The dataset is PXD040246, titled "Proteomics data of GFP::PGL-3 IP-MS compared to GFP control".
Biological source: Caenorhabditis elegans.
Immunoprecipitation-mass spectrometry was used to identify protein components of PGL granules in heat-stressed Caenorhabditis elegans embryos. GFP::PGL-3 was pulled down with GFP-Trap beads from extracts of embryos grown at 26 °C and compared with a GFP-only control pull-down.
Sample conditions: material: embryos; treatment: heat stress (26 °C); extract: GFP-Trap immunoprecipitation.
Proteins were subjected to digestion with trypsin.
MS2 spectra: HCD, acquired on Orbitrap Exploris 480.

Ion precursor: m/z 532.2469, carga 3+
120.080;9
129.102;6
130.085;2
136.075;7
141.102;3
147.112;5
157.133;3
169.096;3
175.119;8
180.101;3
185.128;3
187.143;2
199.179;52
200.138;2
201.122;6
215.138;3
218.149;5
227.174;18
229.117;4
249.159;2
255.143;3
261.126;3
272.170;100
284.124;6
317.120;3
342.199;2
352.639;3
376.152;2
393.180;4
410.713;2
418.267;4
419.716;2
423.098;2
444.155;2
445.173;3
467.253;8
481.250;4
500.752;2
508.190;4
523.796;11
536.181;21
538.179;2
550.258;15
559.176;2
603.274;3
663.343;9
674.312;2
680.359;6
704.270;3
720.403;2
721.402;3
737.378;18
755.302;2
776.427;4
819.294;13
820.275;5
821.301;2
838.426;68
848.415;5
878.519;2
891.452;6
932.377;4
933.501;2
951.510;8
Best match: IM[Oxidation]DC[Carbamidomethyl]PADLIYDPR
ID confidence: confident, 99%
Modified residues: oxidation on M2 and carbamidomethylation on C4; Elemental formula: C68H107N17O23S2; Theoretical neutral mass: 1593.7167 Da; Precursor mass error: +1.3 ppm; Explained intensity: 41%; Cleavages seen: 9 of 12; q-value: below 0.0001; Protein's organism: Caenorhabditis elegans; Measured neutral mass: 1593.719 Da; Residues the ladder does not order: I1-M2, P5-A6, Y10-D11
Assignments: 272.170 is y2; 536.181 is b4; 550.258 is y4; 819.294 is b7; 663.343 is y5; 175.119 is y1; 136.075 is Imm-Y; 284.124 is internal-PAD; 891.452 is y7; 508.190 is a4; 932.377 is b8; 776.427 is y6; 255.143 is y2-NH3; 261.126 is b2; 704.270 is b6; 423.098 is internal-M[Oxidation]DC[Carbamidomethyl]; 376.152 is b3; 444.155 is internal-DC[Carbamidomethyl]PA; 755.302 is b7-CH4SO; 342.199 is internal-DLI